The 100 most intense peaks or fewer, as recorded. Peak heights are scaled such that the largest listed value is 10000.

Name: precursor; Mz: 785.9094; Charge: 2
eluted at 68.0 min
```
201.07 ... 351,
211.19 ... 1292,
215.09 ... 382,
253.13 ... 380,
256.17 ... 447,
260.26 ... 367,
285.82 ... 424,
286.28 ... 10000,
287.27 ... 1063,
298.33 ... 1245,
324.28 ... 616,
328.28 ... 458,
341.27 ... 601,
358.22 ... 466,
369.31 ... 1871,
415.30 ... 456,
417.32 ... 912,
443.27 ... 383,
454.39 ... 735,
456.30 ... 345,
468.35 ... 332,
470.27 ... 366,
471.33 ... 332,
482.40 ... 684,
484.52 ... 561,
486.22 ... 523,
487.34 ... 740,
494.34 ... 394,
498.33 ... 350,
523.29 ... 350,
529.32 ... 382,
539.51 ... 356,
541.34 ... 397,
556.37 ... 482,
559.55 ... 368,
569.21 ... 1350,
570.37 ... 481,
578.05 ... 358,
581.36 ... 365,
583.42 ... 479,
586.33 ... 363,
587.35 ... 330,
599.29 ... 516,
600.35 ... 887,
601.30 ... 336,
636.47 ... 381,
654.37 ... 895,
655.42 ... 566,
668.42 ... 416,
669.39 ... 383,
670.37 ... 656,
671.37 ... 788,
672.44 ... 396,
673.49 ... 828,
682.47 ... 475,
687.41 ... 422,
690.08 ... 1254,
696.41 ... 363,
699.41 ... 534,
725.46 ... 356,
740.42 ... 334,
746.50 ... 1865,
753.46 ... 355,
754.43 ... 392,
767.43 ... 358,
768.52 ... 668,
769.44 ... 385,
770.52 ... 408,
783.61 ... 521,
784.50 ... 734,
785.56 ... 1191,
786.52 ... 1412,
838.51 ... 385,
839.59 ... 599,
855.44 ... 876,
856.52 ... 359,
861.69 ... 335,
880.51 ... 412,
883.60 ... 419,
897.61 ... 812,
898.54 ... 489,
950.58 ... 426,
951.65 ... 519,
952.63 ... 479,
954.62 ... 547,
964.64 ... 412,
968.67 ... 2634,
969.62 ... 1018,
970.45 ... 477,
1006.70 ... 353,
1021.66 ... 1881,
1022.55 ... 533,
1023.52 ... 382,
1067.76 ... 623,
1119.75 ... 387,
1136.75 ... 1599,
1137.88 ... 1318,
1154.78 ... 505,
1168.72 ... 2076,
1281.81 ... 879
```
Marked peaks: 286.28 (y3), 968.67 (b10), 369.31 (b4), 1136.75 (b12-H2O), 1137.88 (b12-H2O 13C), 298.33 (b3), 969.62 (b10 13C), 417.32 (y4), 654.37 (b7), 897.61 (b9), 454.39 (a5), 482.40 (b5), 1067.76 (b11), 341.27 (a4), 783.61 (b8), 951.65 (b10-NH3), 1154.78 (b12), 898.54 (b9 13C), 950.58 (b10-H2O), 880.51 (b9-NH3), 770.52 (y8-H2O), 636.47 (b7-H2O), 539.51 (b6)
ID: LALALGDENAVSMPVA
Probability correct: 0.99
Alternative assignments: none in contention
Elemental formula: C68H115N17O23S
Calculated monoisotopic mass: 1569.8072 Da
Precursor error: -1.9 ppm
Bond coverage: 11 of 15
Termini: one end was not made by the enzyme
Order not fixed by the main ion series: L1-L3, P14-A16

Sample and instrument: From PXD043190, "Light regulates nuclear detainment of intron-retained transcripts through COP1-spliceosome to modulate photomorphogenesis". Sample from Arabidopsis thaliana. Recorded for this sample: genotype: DCS4 overexpression (Flag tag); treatment: immunoprecipitation bait DCS4 (Flag tag). Protein digestion was performed with trypsin. Fragment spectra were generated by HCD and measured on Orbitrap Fusion. Fragment m/z values are accurate only to about 0.5.